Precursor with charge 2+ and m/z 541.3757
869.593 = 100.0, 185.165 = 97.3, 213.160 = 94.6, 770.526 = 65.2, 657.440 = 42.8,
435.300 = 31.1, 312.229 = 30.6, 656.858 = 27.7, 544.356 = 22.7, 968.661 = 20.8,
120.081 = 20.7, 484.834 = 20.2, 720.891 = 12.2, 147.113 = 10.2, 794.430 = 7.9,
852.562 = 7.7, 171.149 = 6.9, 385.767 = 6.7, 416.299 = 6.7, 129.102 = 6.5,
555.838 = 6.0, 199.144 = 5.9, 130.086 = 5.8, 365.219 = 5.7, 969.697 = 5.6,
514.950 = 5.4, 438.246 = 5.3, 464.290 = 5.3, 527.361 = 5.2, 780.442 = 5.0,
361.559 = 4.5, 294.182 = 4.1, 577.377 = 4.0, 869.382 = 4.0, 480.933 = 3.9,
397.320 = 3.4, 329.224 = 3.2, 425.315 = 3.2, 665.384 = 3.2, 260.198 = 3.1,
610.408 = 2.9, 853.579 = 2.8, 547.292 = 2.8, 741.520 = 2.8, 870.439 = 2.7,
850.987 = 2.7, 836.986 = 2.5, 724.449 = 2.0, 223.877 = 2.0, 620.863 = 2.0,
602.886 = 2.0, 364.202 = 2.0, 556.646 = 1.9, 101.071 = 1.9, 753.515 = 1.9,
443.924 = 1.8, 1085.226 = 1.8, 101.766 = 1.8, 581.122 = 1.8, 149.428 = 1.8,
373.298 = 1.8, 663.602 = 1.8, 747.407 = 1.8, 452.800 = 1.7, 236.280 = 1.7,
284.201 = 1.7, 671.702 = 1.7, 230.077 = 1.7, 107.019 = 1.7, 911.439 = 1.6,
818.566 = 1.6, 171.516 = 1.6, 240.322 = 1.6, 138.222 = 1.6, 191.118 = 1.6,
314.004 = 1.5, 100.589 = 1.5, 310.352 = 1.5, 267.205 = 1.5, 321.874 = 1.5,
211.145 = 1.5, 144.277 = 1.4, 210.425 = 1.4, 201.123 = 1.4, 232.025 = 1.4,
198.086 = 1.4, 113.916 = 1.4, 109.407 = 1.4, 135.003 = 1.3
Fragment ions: {"y1": 147.11, "y2": 260.20, "y3": 416.30, "y4": 544.36, "y5": 657.44, "y5 2+": 329.22, "y6": 770.53, "y6 2+": 385.77, "y7": 869.59, "y7 2+": 435.30, "y8": 968.66, "y8 2+": 484.83, "b2": 213.16, "b3": 312.23, "b4": 425.32, "y1-H2O": 129.10, "y1-NH3": 130.09, "y7-NH3": 852.56, "a2": 185.17, "a4": 397.32, "VV-CO internal": 171.15, "VV internal": 199.14, "immonium Q": 101.07}
What it could be:
#1 IVVLLQRLK (prob. 99%)
Modifications: none
Monoisotopic mass: 1080.7383 Da
Intensity explained: 73%
Bonds covered: 8 of 8
From protein: Proteasome activator complex subunit 1 (PSME1, Q06323)
Position in protein: 110-118
Protein's organism: Homo sapiens
Order not shown by the fragments: none

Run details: The sample under study is from Homo sapiens. The digest was prepared with trypsin. Fragmentation = HCD.